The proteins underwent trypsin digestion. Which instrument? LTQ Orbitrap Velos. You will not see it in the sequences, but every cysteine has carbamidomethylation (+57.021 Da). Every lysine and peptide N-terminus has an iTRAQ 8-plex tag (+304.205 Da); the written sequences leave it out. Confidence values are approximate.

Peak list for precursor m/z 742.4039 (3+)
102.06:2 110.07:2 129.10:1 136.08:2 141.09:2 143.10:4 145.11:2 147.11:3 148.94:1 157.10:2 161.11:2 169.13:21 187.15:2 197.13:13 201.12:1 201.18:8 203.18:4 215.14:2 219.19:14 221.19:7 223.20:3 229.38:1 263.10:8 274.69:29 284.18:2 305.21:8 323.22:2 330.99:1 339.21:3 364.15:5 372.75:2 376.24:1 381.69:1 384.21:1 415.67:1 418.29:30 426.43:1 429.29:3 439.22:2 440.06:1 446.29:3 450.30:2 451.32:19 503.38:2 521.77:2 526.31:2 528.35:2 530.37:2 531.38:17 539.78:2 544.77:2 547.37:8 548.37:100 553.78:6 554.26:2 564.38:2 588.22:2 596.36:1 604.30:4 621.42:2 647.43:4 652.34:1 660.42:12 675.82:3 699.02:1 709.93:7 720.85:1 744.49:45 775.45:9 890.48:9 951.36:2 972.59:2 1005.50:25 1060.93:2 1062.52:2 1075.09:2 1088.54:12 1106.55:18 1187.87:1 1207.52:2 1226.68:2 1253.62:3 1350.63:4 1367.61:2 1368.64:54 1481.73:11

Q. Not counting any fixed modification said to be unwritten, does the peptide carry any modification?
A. No modification to report.

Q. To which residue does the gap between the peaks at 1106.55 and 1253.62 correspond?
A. The gap equals 147.07 and corresponds to phenylalanine (F), which has a residue mass of 147.07.

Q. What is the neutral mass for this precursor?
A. Result 2224.190 Da; calc: (m/z − 1.00728) × 3.

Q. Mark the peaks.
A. 548.37 is y2, 1368.64 is b9, 744.49 is y4, 418.29 is b1, 274.69 is y2(2+), 1005.50 is b6, 169.13 is PV-CO internal, 451.32 is y1, 1106.55 is b7, 531.38 is b2, 197.13 is PV internal, 660.42 is b3, 1088.54 is b7-H2O, 1481.73 is b10, 890.48 is b5, 775.45 is b4, 305.21 is intact tag, 263.10 is FD internal, 364.15 is DTF internal, 647.43 is y3, 1350.63 is b9-H2O, 1253.62 is b8, 429.29 is y5(2+), 972.59 is y6, 372.75 is y4(2+), 503.38 is a2, 102.06 is E immonium

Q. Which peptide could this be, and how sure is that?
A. LLEDDDTFDLPVPK
Reliability: 0.99

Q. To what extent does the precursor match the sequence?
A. The theoretical m/z is 742.4102, which gives an error of -8.5 ppm.

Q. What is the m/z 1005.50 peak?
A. The annotation at m/z 1005.50 is b6, which stands for the first 6 residues (LLEDDD), charge 1+.

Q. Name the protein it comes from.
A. Uncharacterized protein (PHATRDRAFT_34096, B7FUQ4), residues 396 to 409.

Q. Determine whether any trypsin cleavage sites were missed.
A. No, none.